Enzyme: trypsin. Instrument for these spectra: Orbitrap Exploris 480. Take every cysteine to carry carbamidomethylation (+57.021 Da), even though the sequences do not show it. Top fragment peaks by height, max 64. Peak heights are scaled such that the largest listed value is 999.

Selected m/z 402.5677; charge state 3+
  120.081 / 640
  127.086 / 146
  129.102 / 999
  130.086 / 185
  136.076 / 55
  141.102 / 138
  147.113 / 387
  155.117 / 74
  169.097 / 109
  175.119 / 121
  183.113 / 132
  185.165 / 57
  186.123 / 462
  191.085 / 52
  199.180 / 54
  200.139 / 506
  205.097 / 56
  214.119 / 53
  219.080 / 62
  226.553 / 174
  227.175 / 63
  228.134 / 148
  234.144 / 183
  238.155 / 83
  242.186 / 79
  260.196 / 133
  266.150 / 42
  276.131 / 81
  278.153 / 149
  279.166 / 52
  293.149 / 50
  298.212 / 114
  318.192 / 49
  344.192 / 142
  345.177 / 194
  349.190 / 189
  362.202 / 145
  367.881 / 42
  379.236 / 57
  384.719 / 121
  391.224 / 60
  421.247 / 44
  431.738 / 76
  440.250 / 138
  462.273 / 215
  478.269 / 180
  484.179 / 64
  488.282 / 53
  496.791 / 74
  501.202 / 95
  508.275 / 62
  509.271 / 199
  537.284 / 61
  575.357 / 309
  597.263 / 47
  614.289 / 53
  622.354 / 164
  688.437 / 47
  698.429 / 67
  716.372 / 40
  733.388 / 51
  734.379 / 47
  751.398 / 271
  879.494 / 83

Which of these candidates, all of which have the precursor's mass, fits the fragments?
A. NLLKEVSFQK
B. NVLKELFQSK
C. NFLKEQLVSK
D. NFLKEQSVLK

B: NVLKELFQSK.

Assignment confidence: near certain, 99%
Ion assignments: 129.102 -> y1-H2O | 120.081 -> immonium F | 186.123 -> a2 | 147.113 -> y1 | 751.398 -> y6 | 509.271 -> y4 | 345.177 -> y3-NH3 | 130.086 -> y1-NH3 | 234.144 -> y2 | 478.269 -> b8-NH3^2+ | 622.354 -> y5 | 362.202 -> y3 | 344.192 -> y3-H2O | 440.250 -> y7^2+ | 879.494 -> y7 | 276.131 -> internal FQ | 242.186 -> internal LK | 431.738 -> y7-NH3^2+ | 496.791 -> y8^2+ | 214.119 -> b2 | 488.282 -> y8-NH3^2+ | 733.388 -> y6-H2O
Likely interfering peptide: NLLLAMK (2+, m/z 401.75): 228.134 -> b2 | 278.153 -> y2 | 349.190 -> y3 | 462.273 -> y4 | 575.357 -> y5 | 688.437 -> y6